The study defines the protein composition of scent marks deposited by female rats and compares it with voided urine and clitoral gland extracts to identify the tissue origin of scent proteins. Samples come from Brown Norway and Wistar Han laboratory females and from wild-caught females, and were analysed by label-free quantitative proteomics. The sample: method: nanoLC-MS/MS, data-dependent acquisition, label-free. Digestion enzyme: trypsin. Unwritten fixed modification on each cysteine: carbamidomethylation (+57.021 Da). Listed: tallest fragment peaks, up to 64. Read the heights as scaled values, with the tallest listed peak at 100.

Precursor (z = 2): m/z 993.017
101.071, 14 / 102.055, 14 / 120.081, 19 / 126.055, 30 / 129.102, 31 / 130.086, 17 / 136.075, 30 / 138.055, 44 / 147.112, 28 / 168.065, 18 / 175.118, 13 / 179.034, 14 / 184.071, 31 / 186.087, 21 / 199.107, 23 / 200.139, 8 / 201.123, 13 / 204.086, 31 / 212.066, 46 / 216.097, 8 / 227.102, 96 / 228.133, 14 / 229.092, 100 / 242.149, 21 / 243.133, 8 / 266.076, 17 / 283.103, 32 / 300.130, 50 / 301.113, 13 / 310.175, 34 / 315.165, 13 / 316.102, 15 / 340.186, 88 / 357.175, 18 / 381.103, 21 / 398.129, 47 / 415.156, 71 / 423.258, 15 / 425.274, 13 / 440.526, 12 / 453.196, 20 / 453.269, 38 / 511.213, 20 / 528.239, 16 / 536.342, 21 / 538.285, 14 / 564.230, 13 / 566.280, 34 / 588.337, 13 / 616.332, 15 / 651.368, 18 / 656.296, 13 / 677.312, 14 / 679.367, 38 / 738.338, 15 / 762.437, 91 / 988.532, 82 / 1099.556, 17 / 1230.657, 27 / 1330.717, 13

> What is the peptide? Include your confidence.
#1 NNADLQVLEPEPELLYK | 0.99

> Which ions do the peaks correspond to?
* 147.11 = y1
* 310.18 = y2
* 423.26 = y3
* 536.34 = y4
* 762.44 = y6
* 988.53 = y8
* 1230.66 = y10
* 229.09 = b2
* 300.13 = b3
* 415.16 = b4
* 528.24 = b5
* 656.30 = b6
* 129.10 = y1-H2O
* 130.09 = y1-NH3
* 1099.56 = y9-H2O
* 212.07 = b2-NH3
* 283.10 = b3-NH3
* 398.13 = b4-NH3
* 511.21 = b5-NH3
* 738.34 = b7-NH3
* 186.09 = internal NA
* 199.11 = internal EP-CO
* 200.14 = internal QV-CO
* 227.10 = internal EP
* 228.13 = internal QV
* 242.15 = internal LQ
* 243.13 = internal LE
* 301.11 = internal NAD
* 340.19 = internal LEP
* 357.18 = internal DLQ
* 453.20 = internal EPEP
* 453.27 = internal PELL
* 566.28 = internal PEPEL
* 616.33 = internal PELLY
* 679.37 = internal PEPELL
* 101.07 = Q immonium
* 102.06 = E immonium
* 136.08 = Y immonium

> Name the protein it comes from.
Polymeric immunoglobulin receptor (Pigr, P15083), residues 231 to 247.

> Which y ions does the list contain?
y1, y2, y3, y4, y6, y8 and y10.

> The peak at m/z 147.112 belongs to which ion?
m/z 147.112 is y1: the last residue (K), charge 1+.

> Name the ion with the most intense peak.
It is b2 at m/z 229.092: the first 2 residues (NN), charge 1+.